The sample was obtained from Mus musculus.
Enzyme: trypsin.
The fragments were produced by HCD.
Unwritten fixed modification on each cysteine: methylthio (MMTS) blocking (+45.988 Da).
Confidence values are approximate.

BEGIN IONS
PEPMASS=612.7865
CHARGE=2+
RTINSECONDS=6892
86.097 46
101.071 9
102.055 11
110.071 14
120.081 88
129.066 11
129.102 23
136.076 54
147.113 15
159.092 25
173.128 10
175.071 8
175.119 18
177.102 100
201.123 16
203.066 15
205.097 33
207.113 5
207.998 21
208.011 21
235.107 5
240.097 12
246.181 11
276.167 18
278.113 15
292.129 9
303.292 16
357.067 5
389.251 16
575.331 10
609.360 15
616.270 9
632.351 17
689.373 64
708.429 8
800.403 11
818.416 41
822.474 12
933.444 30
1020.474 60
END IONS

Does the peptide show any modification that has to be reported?
No, none.

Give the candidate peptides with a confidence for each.
GFSDEGGWLTR
Assignment confidence: firm

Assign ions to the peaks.
86.097 is L/I immonium, 102.055 is E immonium, 120.081 is F immonium, 159.092 is W immonium, 175.071 is internal-SD-28, 175.119 is y1, 177.102 is a2, 203.066 is internal-SD, 205.097 is b2, 207.113 is internal-FS-28, 235.107 is internal-FS, 276.167 is y2, 292.129 is b3, 389.251 is y3, 575.331 is y4, 632.351 is y5, 689.373 is y6, 800.403 is y7-18, 818.416 is y7, 933.444 is y8, 1020.474 is y9

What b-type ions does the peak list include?
b2 and b3.

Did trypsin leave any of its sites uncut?
No missed sites.